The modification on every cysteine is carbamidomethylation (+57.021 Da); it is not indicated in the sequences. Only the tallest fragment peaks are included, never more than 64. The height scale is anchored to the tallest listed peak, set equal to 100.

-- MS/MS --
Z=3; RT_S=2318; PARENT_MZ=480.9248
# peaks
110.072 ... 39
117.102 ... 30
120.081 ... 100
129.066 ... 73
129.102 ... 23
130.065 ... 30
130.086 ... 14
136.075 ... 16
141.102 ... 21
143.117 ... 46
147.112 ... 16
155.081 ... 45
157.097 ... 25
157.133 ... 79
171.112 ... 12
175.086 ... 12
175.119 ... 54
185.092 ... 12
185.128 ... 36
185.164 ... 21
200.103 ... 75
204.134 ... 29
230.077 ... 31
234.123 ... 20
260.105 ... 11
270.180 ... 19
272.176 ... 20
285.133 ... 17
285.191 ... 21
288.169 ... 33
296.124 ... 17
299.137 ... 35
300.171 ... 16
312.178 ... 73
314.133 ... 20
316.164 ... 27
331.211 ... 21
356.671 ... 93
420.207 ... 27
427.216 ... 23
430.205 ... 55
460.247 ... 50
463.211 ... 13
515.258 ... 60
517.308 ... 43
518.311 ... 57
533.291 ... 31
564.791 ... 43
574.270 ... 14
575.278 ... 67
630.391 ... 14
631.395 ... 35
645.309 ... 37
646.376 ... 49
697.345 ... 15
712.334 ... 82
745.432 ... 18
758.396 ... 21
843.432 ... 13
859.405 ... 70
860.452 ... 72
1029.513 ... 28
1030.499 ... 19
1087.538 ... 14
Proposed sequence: GAAIVGIFHDEGVR, 99%
Monoisotopic mass: 1439.7521 Da; Precursor mass error: +0.3 ppm; Matched intensity: 52%; Bond coverage: 10 of 13; Measured neutral mass: 1439.753 Da
Fragment ions:
175.119  y1
331.211  y3
460.247  y4
575.278  y5
712.334  y6
356.671  y6^2
859.405  y7
430.205  y7^2
1029.513  y9
515.258  y9^2
564.791  y10^2
129.066  b2
200.103  b3
129.102  internal VG-CO
143.117  internal GI-CO
157.097  internal VG
157.133  internal AI-CO
171.112  internal GI
185.128  internal AI
270.180  internal IVG
285.133  internal FH
110.072  immonium H
120.081  immonium F

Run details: Proteins were cut into peptides with trypsin. Spectra were acquired by HCD fragmentation; the instrument was Q Exactive.